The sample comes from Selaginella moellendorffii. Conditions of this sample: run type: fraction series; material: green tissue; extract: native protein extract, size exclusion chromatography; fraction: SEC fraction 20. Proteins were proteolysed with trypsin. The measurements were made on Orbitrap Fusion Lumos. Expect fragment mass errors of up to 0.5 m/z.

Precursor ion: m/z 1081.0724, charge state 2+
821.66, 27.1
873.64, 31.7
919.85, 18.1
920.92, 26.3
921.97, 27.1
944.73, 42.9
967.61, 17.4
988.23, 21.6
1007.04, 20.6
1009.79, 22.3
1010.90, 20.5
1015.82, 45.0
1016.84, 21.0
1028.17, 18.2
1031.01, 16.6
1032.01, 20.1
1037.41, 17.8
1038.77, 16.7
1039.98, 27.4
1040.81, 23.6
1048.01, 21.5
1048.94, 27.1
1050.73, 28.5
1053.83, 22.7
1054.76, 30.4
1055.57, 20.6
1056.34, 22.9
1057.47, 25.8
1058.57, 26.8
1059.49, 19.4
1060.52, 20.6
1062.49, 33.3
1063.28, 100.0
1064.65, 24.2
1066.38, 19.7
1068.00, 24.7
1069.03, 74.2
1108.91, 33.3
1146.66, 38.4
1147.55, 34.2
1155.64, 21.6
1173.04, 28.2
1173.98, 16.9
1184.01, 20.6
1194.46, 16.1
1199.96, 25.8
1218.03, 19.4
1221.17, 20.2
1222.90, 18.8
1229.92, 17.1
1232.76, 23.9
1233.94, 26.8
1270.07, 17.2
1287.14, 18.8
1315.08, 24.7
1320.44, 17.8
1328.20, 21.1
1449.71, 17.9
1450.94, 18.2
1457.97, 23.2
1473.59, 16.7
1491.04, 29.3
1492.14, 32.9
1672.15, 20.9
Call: YGGLVTIEEIAAANGIVDLDK - 0.90
Modified residues: none; Monoisotopic mass: 2160.1314 Da; Explained intensity: 17%; Cleavages seen: 4 of 20; Residues whose order the peaks leave open: Y1-I7, E8-A11, N14-K21
Annotation:
873.64: y8
944.73: y9
1015.82: y10
1016.84: y10 isotope
1146.66: b11
1147.55: b11 isotope
1199.96: y12 or b12-H2O
1457.97: y14
1672.15: y16 or b17